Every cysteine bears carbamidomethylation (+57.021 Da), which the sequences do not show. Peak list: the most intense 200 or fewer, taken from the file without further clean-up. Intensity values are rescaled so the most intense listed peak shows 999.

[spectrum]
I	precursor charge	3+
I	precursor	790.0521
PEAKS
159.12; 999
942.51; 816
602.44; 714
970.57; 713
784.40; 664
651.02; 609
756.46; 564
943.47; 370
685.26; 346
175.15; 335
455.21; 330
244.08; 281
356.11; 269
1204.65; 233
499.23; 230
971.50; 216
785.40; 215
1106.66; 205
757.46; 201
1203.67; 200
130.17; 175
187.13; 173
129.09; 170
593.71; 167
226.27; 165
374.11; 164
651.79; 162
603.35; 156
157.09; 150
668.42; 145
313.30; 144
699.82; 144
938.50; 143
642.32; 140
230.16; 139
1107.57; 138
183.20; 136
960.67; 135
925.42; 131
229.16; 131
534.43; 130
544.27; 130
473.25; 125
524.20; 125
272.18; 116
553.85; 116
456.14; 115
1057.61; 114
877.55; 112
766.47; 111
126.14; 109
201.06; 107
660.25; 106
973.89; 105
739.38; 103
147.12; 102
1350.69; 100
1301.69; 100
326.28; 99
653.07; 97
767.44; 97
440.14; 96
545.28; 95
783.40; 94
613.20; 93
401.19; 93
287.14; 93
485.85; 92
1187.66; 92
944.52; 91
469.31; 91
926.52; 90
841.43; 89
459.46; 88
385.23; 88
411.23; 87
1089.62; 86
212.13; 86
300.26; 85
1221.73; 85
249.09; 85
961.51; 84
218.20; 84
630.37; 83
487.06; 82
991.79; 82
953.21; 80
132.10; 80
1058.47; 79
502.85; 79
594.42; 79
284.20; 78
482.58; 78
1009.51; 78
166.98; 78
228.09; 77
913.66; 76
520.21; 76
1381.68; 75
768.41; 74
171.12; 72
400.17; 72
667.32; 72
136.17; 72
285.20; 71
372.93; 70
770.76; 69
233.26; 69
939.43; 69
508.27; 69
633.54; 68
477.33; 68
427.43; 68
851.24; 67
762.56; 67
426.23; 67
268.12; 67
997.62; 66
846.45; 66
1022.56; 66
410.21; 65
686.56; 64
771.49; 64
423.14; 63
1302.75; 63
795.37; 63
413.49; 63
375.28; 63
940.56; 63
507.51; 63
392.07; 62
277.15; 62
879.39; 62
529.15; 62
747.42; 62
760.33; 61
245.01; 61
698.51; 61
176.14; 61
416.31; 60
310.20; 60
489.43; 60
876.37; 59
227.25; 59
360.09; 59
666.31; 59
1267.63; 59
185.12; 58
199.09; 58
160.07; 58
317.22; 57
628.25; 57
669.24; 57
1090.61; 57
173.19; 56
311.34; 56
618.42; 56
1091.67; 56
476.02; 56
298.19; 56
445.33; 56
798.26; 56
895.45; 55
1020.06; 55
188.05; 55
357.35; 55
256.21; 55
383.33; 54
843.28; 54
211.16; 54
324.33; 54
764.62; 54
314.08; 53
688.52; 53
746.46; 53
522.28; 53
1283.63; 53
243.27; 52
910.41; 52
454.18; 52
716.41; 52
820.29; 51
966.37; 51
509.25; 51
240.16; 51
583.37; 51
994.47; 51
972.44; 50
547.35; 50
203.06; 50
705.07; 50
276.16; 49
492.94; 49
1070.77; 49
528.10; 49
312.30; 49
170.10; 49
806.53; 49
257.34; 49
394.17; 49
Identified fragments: nothing assigned
First choice: unassigned
Precursor neutral mass: 2367.134 Da

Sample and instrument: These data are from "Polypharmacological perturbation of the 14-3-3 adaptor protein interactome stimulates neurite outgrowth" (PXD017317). The biological source of the sample is Rattus norvegicus. Sample conditions: material: cortical neuron lysate; time: 7 days in vitro; extract: GST-14-3-3 epsilon pull-down. Digested with trypsin. Analysis was carried out on Orbitrap Fusion. Fragment tolerance: 0.5 m/z.